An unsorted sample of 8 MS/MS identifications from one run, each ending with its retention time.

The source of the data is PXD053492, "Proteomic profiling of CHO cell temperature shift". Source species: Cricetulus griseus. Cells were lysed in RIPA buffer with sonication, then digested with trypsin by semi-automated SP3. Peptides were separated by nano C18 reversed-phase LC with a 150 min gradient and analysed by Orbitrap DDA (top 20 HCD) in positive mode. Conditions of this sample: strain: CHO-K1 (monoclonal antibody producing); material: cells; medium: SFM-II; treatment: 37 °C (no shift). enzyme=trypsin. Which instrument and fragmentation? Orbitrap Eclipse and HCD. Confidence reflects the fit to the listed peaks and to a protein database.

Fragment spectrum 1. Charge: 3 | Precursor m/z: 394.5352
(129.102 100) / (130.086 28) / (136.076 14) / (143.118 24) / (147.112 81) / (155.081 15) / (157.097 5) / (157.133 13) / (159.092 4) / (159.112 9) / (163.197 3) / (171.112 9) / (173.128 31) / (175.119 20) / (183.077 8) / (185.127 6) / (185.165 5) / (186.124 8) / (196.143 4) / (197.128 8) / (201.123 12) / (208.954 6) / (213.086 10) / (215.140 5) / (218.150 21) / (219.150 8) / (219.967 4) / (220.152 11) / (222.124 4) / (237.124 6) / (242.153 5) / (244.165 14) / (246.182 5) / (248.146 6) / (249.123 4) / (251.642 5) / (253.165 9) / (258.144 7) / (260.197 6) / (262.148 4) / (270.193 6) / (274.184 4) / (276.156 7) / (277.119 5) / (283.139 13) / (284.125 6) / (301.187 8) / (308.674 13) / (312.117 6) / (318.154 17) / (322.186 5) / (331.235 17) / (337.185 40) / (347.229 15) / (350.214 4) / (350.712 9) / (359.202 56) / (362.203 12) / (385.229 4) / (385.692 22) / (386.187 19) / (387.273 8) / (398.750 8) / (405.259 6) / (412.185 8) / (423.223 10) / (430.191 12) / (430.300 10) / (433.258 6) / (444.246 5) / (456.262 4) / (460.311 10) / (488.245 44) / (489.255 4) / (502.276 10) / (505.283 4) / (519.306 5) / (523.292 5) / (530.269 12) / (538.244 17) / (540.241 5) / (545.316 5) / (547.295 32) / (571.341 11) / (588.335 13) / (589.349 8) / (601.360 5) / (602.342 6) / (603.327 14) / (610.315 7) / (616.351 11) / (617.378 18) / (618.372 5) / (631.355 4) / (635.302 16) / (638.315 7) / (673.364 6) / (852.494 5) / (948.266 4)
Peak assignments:
147.112: y1
276.156: y2
423.223: y3
538.244: y4
635.302: y5
318.154: y5²⁺
270.193: b2
433.258: b3
547.295: b4
129.102: y1-H2O
130.086: y1-NH3
258.144: y2-H2O
253.165: b2-NH3
530.269: b4-NH3
405.259: a3
519.306: a4
136.076: immonium Y
Proposed peptides:
1. LRYNPDFEK - 0.99
Eluted at 42.9 min

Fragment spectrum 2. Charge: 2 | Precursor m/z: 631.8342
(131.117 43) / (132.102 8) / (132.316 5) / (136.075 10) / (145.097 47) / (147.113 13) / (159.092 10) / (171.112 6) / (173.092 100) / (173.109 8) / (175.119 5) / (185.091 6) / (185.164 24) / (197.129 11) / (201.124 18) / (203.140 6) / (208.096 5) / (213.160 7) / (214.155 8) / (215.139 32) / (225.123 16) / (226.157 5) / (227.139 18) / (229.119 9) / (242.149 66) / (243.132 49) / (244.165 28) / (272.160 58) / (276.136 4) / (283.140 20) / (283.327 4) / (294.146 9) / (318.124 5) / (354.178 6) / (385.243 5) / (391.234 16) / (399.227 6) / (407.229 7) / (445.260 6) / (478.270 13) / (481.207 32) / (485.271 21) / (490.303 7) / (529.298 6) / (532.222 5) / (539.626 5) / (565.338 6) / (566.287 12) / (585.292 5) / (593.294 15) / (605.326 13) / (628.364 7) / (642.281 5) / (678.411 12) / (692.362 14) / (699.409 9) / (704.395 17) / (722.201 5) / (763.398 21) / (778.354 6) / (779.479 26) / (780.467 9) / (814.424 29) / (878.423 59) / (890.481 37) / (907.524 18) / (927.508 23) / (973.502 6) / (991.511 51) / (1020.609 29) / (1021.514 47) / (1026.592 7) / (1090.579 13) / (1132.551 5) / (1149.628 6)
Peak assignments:
147.113: y1
294.146: y2
407.229: y3
478.270: y4
593.294: y5
692.362: y6
763.398: y7
878.423: y8
991.511: y9
1090.579: y10
173.092: b2
272.160: b3
385.243: b4
276.136: y2-H2O
529.298: y5-CH4SO
628.364: y6-CH4SO
814.424: y8-CH4SO
927.508: y9-CH4SO
973.502: y9-H2O
145.097: a2
244.165: a3
Proposed peptides:
1. TAVLDAVDALM[+15.9949]K - 0.99
Probably mixed in: LQMWVDVFPK/2 at m/z 631.83, with b2 242.149, y3 391.234, y4 490.303, y5 605.326, y6 704.395, y8 1021.514
Eluted at 109.1 min

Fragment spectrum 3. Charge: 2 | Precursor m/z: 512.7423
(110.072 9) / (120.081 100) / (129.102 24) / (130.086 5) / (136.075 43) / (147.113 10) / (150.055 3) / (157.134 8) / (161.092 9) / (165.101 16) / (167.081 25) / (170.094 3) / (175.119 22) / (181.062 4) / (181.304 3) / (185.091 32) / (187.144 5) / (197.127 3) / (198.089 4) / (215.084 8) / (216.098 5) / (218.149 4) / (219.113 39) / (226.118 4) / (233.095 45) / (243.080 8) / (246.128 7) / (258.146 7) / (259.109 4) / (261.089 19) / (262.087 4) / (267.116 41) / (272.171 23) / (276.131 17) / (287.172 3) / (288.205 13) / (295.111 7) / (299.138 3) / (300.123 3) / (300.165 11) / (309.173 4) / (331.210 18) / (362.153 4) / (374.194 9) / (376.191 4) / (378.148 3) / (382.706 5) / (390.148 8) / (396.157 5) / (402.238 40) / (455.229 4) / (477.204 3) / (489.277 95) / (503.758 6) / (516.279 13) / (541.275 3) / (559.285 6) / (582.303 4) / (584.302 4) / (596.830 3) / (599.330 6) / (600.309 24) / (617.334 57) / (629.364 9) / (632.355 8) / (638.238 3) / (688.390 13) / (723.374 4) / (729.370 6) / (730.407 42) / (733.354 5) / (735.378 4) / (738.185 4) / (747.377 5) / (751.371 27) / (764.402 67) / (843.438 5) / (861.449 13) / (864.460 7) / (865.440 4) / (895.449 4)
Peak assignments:
175.119: y1
331.210: y3
402.238: y4
489.277: y5
617.334: y6
309.173: y6²⁺
764.402: y7
382.706: y7²⁺
895.449: y8
261.089: b2
599.330: y6-H2O
600.309: y6-NH3
300.165: y6-H2O²⁺
747.377: y7-NH3
374.194: y7-NH3²⁺
243.080: b2-H2O
390.148: b3-H2O
233.095: a2
198.089: int(QS-H2O)
216.098: int(QS)
120.081: immonium F
Proposed peptides:
1. EMFQSAGVR - 0.90
Eluted at 47.6 min

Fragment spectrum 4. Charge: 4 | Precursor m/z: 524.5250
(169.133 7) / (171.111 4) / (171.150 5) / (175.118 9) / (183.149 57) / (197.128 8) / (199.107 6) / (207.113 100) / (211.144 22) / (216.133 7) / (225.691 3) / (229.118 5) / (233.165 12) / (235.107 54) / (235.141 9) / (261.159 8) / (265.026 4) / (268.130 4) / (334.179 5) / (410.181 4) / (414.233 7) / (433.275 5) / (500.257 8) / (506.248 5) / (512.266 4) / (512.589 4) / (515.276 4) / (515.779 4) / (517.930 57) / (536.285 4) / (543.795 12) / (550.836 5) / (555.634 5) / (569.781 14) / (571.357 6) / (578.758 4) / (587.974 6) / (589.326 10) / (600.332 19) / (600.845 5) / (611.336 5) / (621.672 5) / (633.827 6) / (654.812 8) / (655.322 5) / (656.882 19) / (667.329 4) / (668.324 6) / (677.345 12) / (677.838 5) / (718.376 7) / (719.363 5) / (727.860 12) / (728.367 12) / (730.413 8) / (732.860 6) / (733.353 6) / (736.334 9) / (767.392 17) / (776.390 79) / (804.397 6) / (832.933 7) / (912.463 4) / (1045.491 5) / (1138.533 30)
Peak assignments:
175.118: y1
589.326: y5
718.376: y6
912.463: y8
1138.533: y10
569.781: y10²⁺
633.827: y11²⁺
677.345: y12²⁺
727.860: y13²⁺
776.390: y14²⁺
517.930: y14³⁺
832.933: y15²⁺
555.634: y15³⁺
587.974: y16³⁺
235.107: b2
334.179: b3
668.324: y12-H2O²⁺
719.363: y13-NH3²⁺
767.392: y14-H2O²⁺
207.113: a2
169.133: int(VP-CO)
171.111: int(PT-CO)
183.149: int(PL-CO)
197.128: int(VP)
199.107: int(PT)
211.144: int(PL)
216.133: int(SK)
414.233: int(PTSK)
728.367: y13²⁺ isotope
Proposed peptides:
1. SFVPLPTSKPEGHESLVDR - 0.99
Eluted at 64.0 min

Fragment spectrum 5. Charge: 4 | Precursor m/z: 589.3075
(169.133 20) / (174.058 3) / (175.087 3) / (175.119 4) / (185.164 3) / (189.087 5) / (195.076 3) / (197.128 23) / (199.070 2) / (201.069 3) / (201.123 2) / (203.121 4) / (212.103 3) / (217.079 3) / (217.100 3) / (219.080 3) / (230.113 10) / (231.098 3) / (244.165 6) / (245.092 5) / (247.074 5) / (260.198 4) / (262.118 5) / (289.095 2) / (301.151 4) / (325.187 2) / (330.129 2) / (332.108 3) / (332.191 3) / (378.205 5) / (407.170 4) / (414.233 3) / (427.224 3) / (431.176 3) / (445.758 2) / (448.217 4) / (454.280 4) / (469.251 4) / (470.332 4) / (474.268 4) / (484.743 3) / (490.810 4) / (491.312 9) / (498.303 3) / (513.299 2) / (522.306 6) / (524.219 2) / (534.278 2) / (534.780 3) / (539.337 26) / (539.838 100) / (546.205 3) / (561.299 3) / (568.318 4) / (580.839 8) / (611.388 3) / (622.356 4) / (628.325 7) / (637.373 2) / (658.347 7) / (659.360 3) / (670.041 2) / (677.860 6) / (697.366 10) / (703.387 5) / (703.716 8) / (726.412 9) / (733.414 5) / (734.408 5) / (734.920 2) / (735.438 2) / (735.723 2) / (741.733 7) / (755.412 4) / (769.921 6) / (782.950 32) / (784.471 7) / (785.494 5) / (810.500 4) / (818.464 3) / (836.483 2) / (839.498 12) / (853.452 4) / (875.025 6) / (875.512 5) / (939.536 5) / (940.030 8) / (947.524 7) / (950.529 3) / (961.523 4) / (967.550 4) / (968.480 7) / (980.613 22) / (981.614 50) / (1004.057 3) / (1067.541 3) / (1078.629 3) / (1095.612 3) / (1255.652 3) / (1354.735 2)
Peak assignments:
175.119: y1
448.217: y4
561.299: y5
658.347: y6
755.412: y7
378.205: y7²⁺
782.950: y14²⁺
522.306: y14³⁺
839.498: y15²⁺
875.025: y16²⁺
939.536: y17²⁺
1004.057: y18²⁺
703.387: y19³⁺
741.733: y20³⁺
247.074: b2
219.080: a2
703.716: y19³⁺ isotope
940.030: y17²⁺ isotope
Proposed peptides:
1. MDTEEALPAKRPIFPPLSGER - 0.99
Probably mixed in: TQAIVC[+57.0215]QQLDLTHLK/3 at m/z 589.98, with b2 230.113, y2 260.198, b3 301.151, b4 414.233, y4 498.303, y5 611.388, y6 726.412, y9 1095.612, y10 1255.652
Eluted at 76.0 min

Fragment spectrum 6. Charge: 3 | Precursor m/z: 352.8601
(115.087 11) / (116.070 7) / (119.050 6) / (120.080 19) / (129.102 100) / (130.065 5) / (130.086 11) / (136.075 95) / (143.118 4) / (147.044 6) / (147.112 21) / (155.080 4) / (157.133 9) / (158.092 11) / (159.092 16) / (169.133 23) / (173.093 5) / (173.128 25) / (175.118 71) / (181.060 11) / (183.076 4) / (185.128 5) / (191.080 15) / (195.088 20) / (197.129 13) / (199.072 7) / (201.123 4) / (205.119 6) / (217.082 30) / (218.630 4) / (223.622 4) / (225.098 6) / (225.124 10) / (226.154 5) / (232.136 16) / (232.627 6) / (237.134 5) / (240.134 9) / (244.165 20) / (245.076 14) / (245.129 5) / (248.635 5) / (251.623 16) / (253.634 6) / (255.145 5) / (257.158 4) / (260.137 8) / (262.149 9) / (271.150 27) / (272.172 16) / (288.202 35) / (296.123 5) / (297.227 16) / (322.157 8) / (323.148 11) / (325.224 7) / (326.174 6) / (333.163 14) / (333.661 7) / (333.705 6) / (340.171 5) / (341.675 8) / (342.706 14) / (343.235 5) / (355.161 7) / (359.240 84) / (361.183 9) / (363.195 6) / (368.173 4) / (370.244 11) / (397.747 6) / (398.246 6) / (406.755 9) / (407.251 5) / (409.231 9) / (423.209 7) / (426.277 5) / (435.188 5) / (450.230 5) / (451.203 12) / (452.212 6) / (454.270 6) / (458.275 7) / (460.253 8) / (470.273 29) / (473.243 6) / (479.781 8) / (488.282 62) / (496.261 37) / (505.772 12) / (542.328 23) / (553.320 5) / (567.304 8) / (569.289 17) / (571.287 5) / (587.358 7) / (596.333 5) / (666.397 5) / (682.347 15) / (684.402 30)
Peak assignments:
175.118: y1
288.202: y2
359.240: y3
488.282: y4
684.402: y6
342.706: y6²⁺
406.755: y7²⁺
245.076: b2
569.289: b5
158.092: y1-NH3
470.273: y4-H2O
666.397: y6-H2O
397.747: y7-H2O²⁺
355.161: b3-H2O
452.212: b4-H2O
217.082: a2
325.224: int(KPV)
Proposed peptides:
1. DEKPVEAIR - 0.99
Eluted at 31.4 min

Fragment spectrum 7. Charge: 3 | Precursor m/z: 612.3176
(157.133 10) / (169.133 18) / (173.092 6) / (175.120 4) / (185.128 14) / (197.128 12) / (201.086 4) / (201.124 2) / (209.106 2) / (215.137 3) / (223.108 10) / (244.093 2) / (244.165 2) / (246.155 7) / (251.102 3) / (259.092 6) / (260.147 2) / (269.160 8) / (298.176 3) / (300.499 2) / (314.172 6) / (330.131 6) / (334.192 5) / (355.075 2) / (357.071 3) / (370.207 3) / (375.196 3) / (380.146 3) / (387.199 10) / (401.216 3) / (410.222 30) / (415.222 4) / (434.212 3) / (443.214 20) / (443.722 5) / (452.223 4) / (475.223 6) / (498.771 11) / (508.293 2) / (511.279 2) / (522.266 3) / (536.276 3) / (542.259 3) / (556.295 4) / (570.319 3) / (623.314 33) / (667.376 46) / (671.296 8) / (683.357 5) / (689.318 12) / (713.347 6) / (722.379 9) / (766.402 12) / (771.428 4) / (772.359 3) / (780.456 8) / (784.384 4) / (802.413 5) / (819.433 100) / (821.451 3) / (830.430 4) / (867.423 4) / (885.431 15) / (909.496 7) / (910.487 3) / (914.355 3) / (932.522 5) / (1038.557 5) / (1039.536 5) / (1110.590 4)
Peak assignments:
175.120: y1
246.155: y2
375.196: y3
522.266: y4
623.314: y5
722.379: y6
819.433: y7
410.222: y7²⁺
932.522: y8
173.092: b2
689.318: b7
802.413: y7-NH3
401.216: y7-H2O²⁺
542.259: b6-H2O
671.296: b7-H2O
784.384: b8-H2O
885.431: b9-H2O
169.133: int(PV-CO)
197.128: int(PV)
201.086: int(AE)
201.124: int(VT)
215.137: int(IT)
298.176: int(PVT)
314.172: int(AEI)
Proposed peptides:
1. TATQSAEITIPVTFEAR - 0.90
Eluted at 94.0 min

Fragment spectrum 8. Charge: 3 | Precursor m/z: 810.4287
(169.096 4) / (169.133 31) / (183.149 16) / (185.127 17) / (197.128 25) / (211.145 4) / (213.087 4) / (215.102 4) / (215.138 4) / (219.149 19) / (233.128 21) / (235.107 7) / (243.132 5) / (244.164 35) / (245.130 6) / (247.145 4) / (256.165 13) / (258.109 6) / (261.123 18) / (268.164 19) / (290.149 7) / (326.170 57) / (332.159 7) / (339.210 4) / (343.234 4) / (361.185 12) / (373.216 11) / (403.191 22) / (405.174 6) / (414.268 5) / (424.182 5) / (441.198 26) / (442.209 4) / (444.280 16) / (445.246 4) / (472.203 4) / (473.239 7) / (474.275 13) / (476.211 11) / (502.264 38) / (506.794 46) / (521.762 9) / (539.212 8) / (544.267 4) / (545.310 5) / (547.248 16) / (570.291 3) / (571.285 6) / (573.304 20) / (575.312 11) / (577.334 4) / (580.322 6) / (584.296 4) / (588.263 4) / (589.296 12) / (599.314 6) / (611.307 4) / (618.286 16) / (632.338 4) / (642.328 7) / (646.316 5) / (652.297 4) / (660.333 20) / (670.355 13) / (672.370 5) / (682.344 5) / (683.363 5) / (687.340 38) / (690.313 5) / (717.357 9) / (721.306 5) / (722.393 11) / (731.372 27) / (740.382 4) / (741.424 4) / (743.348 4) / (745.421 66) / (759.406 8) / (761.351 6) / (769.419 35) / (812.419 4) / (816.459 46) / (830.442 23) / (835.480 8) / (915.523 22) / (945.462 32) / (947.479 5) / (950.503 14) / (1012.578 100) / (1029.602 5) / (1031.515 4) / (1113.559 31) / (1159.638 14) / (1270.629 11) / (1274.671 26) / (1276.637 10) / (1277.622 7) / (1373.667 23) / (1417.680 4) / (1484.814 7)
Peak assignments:
244.164: y2
343.234: y3
414.268: y4
577.334: y5
745.421: y7
373.216: y7²⁺
816.459: y8
915.523: y9
1012.578: y10
506.794: y10²⁺
1159.638: y11
580.322: y11²⁺
1274.671: y12
1484.814: y14
185.127: b2
256.165: b3
474.275: b5
589.296: b6
660.333: b7
731.372: b8
830.442: b9
945.462: b10
1270.629: b13
1417.680: b14
571.285: b6-H2O
642.328: b7-H2O
812.419: b9-H2O
632.338: a7
169.096: int(AP)
169.133: int(PV-CO)
183.149: int(PI-CO)
197.128: int(PV)
211.145: int(PI)
213.087: int(DP)
215.102: int(VD)
235.107: int(AY)
245.130: int(FP)
258.109: int(ADA)
268.164: int(PVA)
290.149: int(AAF)
326.170: int(DPI)
332.159: int(PAY)
361.185: int(AAFA)
405.174: int(AFAD)
441.198: int(DPID)
473.239: int(PIDF)
502.264: int(PAYAV)
570.291: int(PIDFP)
599.314: int(PVAPAY)
Proposed peptides:
1. IAAFADAAVDPIDFPVAPAYAVPK - 0.99
Probably mixed in: FVPYYDLFMPSLK/2 at m/z 810.41, with b2 247.145, y4 444.280, y6 722.393, y8 950.503, y9 1113.559, y11 1373.667
Eluted at 127.2 min